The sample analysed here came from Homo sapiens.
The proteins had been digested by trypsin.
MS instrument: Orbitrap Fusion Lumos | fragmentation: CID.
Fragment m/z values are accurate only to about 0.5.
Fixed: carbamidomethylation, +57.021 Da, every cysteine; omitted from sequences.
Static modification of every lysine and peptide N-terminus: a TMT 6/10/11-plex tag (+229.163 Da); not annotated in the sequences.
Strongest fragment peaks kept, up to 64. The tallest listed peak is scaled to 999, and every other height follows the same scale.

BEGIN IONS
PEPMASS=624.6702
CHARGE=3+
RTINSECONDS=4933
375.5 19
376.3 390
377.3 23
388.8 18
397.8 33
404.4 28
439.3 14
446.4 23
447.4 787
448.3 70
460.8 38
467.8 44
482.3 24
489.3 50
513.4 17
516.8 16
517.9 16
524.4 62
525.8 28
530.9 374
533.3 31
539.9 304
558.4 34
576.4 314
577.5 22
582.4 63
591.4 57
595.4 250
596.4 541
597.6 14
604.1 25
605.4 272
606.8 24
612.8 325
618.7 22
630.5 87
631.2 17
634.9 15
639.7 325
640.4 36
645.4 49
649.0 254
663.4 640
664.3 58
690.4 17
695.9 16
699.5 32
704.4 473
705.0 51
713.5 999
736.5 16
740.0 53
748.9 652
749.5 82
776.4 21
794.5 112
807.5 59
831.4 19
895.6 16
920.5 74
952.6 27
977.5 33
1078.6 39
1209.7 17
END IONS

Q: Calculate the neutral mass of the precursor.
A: Using (m/z − 1.00728) × 3, the mass is 1870.989 Da.

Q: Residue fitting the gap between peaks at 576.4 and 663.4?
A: A difference of 87.0 is observed; it matches serine (S), residue mass 87.0.

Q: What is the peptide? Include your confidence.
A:
- HDIPDLGTMSEAK 99%

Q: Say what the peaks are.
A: 376.3 is y1; 447.4 is y2; 576.4 is y3; 663.4 is y4; 794.5 is y5; 397.8 is y5^2; 895.6 is y6; 952.6 is y7; 533.3 is y8^2; 639.7 is y10^2; 482.3 is b2; 595.4 is b3; 807.5 is b5; 404.4 is b5^2; 920.5 is b6; 460.8 is b6^2; 977.5 is b7; 489.3 is b7^2; 1078.6 is b8; 539.9 is b8^2; 1209.7 is b9; 605.4 is b9^2; 649.0 is b10^2; 713.5 is b11^2; 748.9 is b12^2; 558.4 is y3-H2O; 645.4 is y4-H2O; 776.4 is y5-H2O; 467.8 is y7-H2O^2; 524.4 is y8-H2O^2; 630.5 is y10-H2O^2; 530.9 is b8-H2O^2; 596.4 is b9-H2O^2; 704.4 is b11-H2O^2; 740.0 is b12-H2O^2; 377.3 is y1+i; 577.5 is y3+i; 664.3 is y4+i

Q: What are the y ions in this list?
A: y1, y2, y3, y4, y5, y6, y7, y8 and y10.

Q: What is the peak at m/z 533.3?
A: The peak at m/z 533.3 is assigned to y8^2, which represents the last 8 residues (LGTMSEAK), charge 2+.